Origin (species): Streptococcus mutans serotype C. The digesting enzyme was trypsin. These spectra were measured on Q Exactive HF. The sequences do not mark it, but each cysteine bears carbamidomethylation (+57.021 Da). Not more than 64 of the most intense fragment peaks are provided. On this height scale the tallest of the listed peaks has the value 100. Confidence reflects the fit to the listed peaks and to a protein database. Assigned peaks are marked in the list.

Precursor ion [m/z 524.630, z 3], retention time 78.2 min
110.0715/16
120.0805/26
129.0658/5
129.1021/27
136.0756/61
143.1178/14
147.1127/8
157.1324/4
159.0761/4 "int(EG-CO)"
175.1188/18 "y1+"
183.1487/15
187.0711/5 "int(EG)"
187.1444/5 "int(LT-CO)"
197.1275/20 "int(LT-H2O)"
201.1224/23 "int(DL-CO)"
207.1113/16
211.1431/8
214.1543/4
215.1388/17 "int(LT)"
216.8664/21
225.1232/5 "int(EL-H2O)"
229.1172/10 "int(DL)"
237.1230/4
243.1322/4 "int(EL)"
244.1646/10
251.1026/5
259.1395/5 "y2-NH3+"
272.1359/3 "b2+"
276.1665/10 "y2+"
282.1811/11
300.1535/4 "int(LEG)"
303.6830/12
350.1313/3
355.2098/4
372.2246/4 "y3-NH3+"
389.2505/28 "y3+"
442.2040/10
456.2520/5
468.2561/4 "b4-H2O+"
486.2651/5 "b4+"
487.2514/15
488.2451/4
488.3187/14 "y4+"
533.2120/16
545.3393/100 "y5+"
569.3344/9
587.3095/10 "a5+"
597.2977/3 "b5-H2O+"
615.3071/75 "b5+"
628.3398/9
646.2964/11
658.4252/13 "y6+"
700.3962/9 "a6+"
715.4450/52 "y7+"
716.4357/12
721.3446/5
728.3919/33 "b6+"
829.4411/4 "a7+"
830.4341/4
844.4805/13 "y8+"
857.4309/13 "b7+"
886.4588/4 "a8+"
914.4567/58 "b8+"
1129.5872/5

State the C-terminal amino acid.
Arginine, R.

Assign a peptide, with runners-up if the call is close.
1) RDLTELEGLGVLTR 99%